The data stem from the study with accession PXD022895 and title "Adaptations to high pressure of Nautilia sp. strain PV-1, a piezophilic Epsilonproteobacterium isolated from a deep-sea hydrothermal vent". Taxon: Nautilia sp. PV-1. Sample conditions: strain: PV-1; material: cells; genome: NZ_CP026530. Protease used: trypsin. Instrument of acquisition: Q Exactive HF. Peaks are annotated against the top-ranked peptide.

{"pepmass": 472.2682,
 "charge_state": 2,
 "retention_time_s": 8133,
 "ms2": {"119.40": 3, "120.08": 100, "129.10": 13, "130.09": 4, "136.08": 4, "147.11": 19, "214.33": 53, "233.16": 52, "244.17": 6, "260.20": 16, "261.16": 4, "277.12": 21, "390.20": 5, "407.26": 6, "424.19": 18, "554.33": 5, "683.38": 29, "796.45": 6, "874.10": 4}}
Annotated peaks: 120.08 [F immonium], 129.10 [y1-H2O+], 130.09 [y1-NH3+], 147.11 [y1+], 233.16 [a2+], 260.20 [y2+], 261.16 [b2+], 277.12 [int EF], 390.20 [b3+], 407.26 [y3+], 424.19 [int EFF], 554.33 [y4+], 683.38 [y5+], 796.45 [y6+]
Peptide matches:
1. FIEFFIK (prob. 99%)
Mods: none | Calculated mass: 942.5215 Da | Protein match: Acriflavin resistance protein (NAMH_0870, B9L9G5) | Residues: 4-10 | Observed mass: 942.522 Da | Order not shown by the fragments: none